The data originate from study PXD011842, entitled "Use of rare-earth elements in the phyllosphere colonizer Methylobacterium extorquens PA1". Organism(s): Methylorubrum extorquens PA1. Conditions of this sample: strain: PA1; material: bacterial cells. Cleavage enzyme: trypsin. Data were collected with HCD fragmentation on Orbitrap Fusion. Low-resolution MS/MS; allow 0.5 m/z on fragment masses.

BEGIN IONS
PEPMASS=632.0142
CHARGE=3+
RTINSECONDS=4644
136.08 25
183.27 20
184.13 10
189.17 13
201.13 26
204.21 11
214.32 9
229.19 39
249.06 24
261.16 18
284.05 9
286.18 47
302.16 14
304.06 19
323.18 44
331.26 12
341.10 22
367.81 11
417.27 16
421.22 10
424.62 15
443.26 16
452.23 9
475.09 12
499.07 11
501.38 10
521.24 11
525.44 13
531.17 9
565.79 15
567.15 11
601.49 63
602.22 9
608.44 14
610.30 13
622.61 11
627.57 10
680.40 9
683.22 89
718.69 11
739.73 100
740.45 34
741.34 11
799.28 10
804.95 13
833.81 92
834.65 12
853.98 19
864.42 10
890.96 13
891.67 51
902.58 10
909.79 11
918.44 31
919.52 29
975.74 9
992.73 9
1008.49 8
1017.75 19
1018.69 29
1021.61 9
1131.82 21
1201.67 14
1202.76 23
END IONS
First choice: LDGMLYALVARPAVYGGK, very strong, 99%
Modified residues: none | Calculated monoisotopic mass: 1893.0182 Da | Mass error: +1.3 ppm | Intensity explained: 47% | Bond coverage: 11 of 17
Assigned peaks:
204.21,y2
261.16,y3
918.44,y9
1017.75,y10
565.79,y11^2
1201.67,y12
601.49,y12^2
683.22,y13^2
739.73,y14^2
804.95,y15^2
833.81,y16^2
890.96,y17^2
229.19,b2
286.18,b3
417.27,b4
201.13,a2
136.08,immonium Y